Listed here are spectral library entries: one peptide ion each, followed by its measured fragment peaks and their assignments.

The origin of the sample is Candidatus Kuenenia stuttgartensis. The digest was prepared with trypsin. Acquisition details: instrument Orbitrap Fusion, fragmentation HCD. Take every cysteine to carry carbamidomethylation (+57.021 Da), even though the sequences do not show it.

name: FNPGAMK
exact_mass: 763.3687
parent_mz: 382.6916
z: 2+
mz: [120.082, 127.087, 129.103, 130.087, 136.077, 143.119, 147.093, 147.114, 148.784, 155.082, 156.078, 158.868, 158.906, 165.103, 166.062, 170.055, 172.077, 173.093, 173.130, 173.472, 175.088, 175.120, 189.103, 196.074, 198.125, 199.182, 203.082, 211.444, 212.104, 217.098, 223.157, 226.120, 228.067, 234.125, 235.109, 245.093, 251.152, 252.137, 257.130, 260.144, 262.120, 269.162, 270.242, 275.209, 276.172, 278.155, 281.162, 288.204, 292.132, 306.110, 323.137, 329.166, 340.163, 345.226, 349.192, 357.161, 375.172, 406.214, 422.278, 485.256, 503.267, 537.306, 617.311, 650.391]
y: [100, 2, 28, 7, 4, 4, 1, 16, 1, 14, 22, 1, 2, 2, 2, 2, 3, 2, 2, 2, 8, 2, 3, 2, 3, 8, 3, 2, 2, 45, 4, 48, 6, 7, 2, 16, 6, 7, 2, 3, 10, 6, 2, 3, 3, 16, 11, 2, 10, 1, 2, 10, 2, 2, 7, 11, 6, 18, 4, 4, 43, 5, 3, 4]
ann: ["imm(F)", "internal PG-CO", "y1-H2O", "y1-NH3", null, null, null, "y1", null, "internal PG", null, null, null, null, null, null, null, null, null, null, null, null, null, null, null, null, null, null, "internal NP", null, null, "internal PGA", null, "a2", null, "b2-NH3", null, "y5++", null, "y2-H2O", "b2", null, null, null, null, "y2", null, null, null, null, null, null, "internal NPGA", null, "y3", "internal PGAM", null, "y4", null, null, "y5", null, "y6", null]
How sure: 0.99

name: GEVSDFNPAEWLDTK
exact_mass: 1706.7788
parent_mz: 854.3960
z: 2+
mz: [120.081, 123.798, 123.948, 131.412, 131.572, 131.576, 139.754, 139.927, 141.067, 144.049, 147.114, 148.913, 148.917, 148.920, 149.098, 159.007, 159.010, 159.077, 159.093, 160.044, 170.162, 170.399, 173.469, 173.474, 178.054, 182.759, 187.072, 187.109, 196.545, 210.027, 212.022, 246.081, 248.162, 248.740, 258.146, 262.120, 284.126, 286.141, 296.044, 296.065, 298.141, 302.136, 334.141, 355.163, 358.248, 363.189, 373.174, 452.180, 470.191, 476.274, 480.248, 484.222, 597.306, 635.268, 662.354, 712.333, 791.398, 862.435, 941.477, 959.488, 1073.531, 1220.600, 1335.628, 1422.661]
y: [7, 3, 4, 4, 4, 3, 4, 4, 4, 5, 4, 3, 3, 3, 3, 3, 3, 8, 3, 4, 3, 3, 5, 6, 27, 3, 32, 6, 3, 24, 7, 4, 16, 3, 5, 6, 6, 13, 3, 3, 7, 6, 3, 3, 3, 14, 4, 3, 6, 14, 4, 5, 5, 5, 30, 13, 13, 7, 6, 100, 31, 23, 15, 27]
ann: ["imm(F)", null, null, null, null, null, null, null, null, null, "y1", null, null, null, null, null, null, "a2", "imm(W)", null, null, null, null, null, null, null, "b2", "internal VS", null, null, null, null, "y2", null, "a3", "internal FN", "internal VSD-H2O", "b3", null, null, "internal PAE", "internal VSD", null, "b4-H2O", null, "y3", "b4", null, "b5-H2O", "y4", "y8++", "internal PAEW", "internal PAEWL", "b6", "y5", "internal PAEWLD", "y6", "y7", "y8-H2O", "y8", "y9", "y10", "y11", "y12"]
How sure: 0.99